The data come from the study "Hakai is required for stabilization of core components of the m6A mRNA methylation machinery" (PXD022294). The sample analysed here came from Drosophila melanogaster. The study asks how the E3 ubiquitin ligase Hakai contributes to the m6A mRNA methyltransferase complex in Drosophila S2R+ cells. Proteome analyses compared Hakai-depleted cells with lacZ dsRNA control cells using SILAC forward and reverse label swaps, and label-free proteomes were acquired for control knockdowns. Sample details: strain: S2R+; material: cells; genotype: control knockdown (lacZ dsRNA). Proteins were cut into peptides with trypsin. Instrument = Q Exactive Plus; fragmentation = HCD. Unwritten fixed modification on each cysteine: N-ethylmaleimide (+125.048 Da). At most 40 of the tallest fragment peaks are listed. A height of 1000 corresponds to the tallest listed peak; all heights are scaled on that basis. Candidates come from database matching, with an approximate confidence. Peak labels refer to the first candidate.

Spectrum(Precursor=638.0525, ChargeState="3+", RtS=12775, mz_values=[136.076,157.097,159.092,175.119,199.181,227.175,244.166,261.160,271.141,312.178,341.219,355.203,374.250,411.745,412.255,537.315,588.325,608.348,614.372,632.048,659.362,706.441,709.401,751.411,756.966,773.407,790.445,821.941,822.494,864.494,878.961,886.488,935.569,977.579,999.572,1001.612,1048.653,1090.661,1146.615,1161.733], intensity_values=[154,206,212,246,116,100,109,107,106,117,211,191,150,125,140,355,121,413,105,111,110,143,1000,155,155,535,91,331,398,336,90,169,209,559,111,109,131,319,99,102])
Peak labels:
ion	m/z
y6	709.401
b9	977.579
y5	608.348
y4	537.315
b8	864.494
b10	1090.661
y1	175.119
y8	935.569
y6++	355.203
b7	751.411
y13++	756.966
Imm-Y	136.076
y3	374.250
y12++	706.441
y9	1048.653
y7++	411.745
LL-CO internal	199.181
prec-H2O+++	632.048
y16+++	614.372
y10	1161.733
LL internal	227.175
Peptide: ASQLTHLLLLLTAYAKR
Confidence: 99%
Error: +2.7 ppm
Explained intensity: 61%
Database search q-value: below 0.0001
Protein: HEAT repeat-containing protein 1 homolog (Heatr1, Q9VM75)
Measured neutral mass: 1911.136 Da
Residues whose order the peaks leave open: S2-L4, H6-L7, A15-K16